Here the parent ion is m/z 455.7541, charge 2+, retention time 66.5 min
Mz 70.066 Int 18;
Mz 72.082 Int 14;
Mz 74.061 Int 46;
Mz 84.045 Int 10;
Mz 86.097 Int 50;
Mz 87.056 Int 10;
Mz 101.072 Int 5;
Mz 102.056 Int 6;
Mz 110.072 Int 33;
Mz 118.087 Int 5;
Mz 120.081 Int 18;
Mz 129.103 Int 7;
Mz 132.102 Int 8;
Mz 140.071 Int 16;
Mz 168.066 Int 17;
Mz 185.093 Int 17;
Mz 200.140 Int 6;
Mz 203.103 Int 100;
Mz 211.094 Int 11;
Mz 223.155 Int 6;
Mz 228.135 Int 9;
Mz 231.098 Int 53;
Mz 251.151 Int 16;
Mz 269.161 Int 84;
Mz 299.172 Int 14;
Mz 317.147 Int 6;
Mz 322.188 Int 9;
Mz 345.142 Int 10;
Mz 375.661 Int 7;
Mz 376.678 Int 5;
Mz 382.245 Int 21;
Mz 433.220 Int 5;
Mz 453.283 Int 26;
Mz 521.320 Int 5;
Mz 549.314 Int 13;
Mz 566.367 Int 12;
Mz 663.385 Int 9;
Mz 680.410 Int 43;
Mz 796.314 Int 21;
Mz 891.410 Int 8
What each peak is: 132.10: y1 +I, 269.16: y2 +H, 382.25: y3 +L, 453.28: y4 +A, 566.37: y5 +L, 680.41: y6 +N, 231.10: b2 +TE, 345.14: b3 +N, 251.15: y2-H2O, 663.39: y6-NH3, 74.06: a1, 203.10: a2, 317.15: a3, 200.14: NL-CO internal, 228.14: NL internal, 299.17: NLA internal, 322.19: ALH internal, 84.05: immonium E-H2O, 86.10: immonium L/I, 87.06: immonium N, 102.06: immonium E, 110.07: immonium H
Interpretation: TENLALHI (0.99)
Chemical formula: C40H67N11O13; Monoisotopic mass: 909.4920 Da; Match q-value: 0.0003; Protein match: Transcription initiation factor TFIID subunit 8 (TAF8, Q7Z7C8); Position in protein: 251-258; Precursor neutral mass: 909.494 Da; Order not fixed by the main ion series: T1-E2

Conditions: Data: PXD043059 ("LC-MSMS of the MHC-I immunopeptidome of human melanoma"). The sample is from Homo sapiens. Sample details: extract: MHC class I immunoprecipitated peptides. Was there a digestion step? No, the peptides were measured without protease treatment. Instrument used: orbitrap.